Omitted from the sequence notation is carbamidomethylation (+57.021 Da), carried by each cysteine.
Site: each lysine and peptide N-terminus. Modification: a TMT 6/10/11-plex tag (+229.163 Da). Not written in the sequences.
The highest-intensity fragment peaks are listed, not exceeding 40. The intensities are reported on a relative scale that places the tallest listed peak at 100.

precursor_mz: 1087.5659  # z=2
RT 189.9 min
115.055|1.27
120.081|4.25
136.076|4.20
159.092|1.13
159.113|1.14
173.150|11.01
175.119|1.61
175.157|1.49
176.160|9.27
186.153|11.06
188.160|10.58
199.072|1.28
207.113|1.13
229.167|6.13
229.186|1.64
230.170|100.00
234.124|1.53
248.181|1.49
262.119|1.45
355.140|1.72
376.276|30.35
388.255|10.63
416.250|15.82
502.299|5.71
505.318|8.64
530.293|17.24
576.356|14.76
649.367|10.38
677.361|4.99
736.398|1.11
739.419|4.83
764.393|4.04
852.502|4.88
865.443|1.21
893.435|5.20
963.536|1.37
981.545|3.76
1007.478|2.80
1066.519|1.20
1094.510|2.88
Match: WNFSENSVELYAEK [0.99]
Elemental formula: C94[13C]8H150N20[15N]2O30
Error: +3.5 ppm
Intensity explained: 81%
Precursor neutral mass: 2173.117 Da
Marked peaks:
| m/z | ion |
|---|---|
| 376.276 | y1 |
| 505.318 | y2 |
| 576.356 | y3 |
| 739.419 | y4 |
| 852.502 | y5 |
| 981.545 | y6 |
| 416.250 | b1 |
| 530.293 | b2 |
| 677.361 | b3 |
| 764.393 | b4 |
| 893.435 | b5 |
| 1007.478 | b6 |
| 1094.510 | b7 |
| 963.536 | y6-H2O |
| 388.255 | a1 |
| 502.299 | a2 |
| 649.367 | a3 |
| 736.398 | a4 |
| 865.443 | a5 |
| 1066.519 | a7 |
| 234.124 | internal-NF-CO |
| 262.119 | internal-NF |
| 120.081 | Imm-F |
| 136.076 | Imm-Y |
| 159.092 | Imm-W |
| 230.170 | cleaved tag |

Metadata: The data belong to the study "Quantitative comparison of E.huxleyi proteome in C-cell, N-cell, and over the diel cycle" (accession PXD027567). The sample was taken from Emiliania huxleyi. Cells sonicated in SDS buffer, FASP/on-filter tryptic digest, TMT labelling, C18 desalting; nanoLC (EASY-nLC 1000, C18, 4 h gradient) on Q Exactive HF. Cleaved with trypsin. MS instrument: Q Exactive HF | fragmentation: HCD.